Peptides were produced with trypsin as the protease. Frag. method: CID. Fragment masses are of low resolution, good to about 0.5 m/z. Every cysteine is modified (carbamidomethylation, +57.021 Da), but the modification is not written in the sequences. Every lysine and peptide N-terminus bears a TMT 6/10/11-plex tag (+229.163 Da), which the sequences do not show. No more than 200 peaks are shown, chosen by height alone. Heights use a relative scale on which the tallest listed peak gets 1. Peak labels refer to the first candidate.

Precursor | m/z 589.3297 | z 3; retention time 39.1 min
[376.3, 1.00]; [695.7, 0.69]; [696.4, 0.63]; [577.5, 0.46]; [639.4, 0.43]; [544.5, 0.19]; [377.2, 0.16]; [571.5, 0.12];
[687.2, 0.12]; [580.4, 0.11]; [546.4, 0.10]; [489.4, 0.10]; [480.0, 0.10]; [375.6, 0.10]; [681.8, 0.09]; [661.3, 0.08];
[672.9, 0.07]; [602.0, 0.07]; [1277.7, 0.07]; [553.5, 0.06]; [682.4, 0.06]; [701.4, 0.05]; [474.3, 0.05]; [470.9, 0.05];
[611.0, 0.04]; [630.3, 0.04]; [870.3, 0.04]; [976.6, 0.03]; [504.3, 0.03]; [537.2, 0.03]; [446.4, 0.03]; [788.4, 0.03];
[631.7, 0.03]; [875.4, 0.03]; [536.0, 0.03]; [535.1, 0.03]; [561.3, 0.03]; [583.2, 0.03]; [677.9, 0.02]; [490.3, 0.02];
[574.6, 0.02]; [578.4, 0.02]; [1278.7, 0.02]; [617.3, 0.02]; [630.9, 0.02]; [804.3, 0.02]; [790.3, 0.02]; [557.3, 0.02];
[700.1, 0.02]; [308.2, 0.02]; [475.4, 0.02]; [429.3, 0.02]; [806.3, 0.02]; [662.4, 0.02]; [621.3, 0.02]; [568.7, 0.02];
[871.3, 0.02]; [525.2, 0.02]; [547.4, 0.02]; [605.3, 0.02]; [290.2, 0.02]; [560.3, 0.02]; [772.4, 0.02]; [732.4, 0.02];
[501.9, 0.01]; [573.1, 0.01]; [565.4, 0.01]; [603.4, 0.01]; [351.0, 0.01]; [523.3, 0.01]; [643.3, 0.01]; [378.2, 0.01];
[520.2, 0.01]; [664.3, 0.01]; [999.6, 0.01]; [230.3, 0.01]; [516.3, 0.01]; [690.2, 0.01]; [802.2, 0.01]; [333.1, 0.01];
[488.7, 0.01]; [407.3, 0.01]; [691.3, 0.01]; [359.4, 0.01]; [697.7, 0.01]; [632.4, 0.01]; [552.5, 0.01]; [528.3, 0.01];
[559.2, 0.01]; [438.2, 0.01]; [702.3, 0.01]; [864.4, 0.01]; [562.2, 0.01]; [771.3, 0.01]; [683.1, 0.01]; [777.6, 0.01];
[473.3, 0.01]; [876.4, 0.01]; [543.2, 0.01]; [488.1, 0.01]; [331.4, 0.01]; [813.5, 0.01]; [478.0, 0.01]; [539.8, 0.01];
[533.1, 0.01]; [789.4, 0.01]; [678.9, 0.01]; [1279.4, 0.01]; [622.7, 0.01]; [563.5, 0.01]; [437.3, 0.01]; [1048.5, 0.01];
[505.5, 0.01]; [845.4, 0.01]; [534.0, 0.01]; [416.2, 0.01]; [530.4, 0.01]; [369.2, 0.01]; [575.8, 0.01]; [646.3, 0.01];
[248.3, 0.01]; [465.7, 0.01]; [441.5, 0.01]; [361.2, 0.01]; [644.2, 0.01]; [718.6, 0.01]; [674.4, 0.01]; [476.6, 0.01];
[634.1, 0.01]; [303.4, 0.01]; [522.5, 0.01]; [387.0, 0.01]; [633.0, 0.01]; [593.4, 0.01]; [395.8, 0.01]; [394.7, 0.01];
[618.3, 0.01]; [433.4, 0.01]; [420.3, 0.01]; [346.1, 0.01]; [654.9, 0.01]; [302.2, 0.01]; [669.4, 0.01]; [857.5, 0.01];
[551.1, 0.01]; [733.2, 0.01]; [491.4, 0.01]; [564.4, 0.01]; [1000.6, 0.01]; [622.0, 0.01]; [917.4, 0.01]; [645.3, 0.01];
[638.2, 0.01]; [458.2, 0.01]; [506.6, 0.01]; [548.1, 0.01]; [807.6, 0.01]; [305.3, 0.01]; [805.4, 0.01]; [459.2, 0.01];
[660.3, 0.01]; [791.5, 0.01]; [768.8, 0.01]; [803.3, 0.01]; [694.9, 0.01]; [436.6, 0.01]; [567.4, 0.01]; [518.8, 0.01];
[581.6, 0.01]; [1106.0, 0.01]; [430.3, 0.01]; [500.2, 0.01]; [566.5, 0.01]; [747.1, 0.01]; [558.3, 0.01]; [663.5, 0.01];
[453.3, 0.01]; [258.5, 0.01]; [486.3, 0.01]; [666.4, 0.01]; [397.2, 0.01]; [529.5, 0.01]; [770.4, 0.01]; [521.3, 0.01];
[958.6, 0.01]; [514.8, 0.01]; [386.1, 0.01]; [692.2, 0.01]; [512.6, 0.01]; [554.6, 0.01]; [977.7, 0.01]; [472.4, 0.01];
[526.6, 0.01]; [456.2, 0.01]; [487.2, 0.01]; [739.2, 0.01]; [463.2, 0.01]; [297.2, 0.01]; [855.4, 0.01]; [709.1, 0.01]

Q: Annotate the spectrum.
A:
y1 +K: 376.3
y2 +I: 489.4
y3 +G: 546.4
y4 +D: 661.3
y5 +E: 790.3
b2 +MI: 474.3
b4 +LN: 701.4
b5 +S: 788.4
b6 +S: 875.4
b7 +T: 976.6
b8(2+) +E: 553.5
b9(2+) +D: 611.0
b10 +G: 1277.7
b10(2+): 639.4
b11(2+) +I: 695.7
b7-18(2+): 480.0
b8-18(2+): 544.5
b9-18(2+): 602.0
b11-18(2+): 687.2
y1 M+1: 377.2
b2 M+1: 475.4
y2 M+1: 490.3
y3 M+1: 547.4
y4 M+1: 662.4
b4 M+1: 702.3
b5 M+1: 789.4
y5 M+1: 791.5
b6 M+1: 876.4
b7 M+1: 977.7
b10 M+1: 1278.7

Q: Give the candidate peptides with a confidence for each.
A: MILNSSTEDGIK (0.99)

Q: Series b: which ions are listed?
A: b2, b4, b5, b6, b7, b8, b9, b10 and b11.

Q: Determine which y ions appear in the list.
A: y1, y2, y3, y4 and y5.